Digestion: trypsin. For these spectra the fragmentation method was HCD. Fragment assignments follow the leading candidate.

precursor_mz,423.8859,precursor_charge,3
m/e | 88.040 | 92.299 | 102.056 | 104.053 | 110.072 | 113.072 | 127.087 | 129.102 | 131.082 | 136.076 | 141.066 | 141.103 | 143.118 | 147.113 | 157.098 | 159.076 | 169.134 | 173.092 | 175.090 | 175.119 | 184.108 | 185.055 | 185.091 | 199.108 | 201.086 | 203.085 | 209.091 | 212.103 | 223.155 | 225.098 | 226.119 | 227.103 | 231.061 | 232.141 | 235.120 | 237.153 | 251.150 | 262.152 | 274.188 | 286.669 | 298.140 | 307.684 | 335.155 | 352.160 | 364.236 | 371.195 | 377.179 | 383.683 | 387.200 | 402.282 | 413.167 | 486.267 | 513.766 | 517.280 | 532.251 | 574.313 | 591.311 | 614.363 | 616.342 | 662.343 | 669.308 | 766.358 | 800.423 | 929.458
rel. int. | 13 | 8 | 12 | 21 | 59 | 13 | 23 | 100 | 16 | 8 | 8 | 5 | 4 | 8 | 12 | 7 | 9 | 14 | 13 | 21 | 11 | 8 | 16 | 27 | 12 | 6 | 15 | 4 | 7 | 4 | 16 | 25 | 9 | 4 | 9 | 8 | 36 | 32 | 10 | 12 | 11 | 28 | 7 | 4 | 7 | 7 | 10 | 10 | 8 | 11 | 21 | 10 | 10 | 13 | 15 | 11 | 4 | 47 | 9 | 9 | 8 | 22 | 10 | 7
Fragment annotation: 147.113 y1, 402.282 y3, 614.363 y5, 307.684 y5 2+, 800.423 y7, 929.458 y8, 513.766 y9 2+, 377.179 b7 2+, 129.102 y1-H2O, 226.119 b2-H2O, 227.103 b2-NH3, 88.040 a1, 102.056 immonium E
Leading candidate: DKPEADPDRVK
Confidence in the match: 99%
Other contenders: none close
Chemical formula: C53H88N16O20 | Precursor mass error: -0.2 ppm | Backbone bonds with an ion: 7 of 10 | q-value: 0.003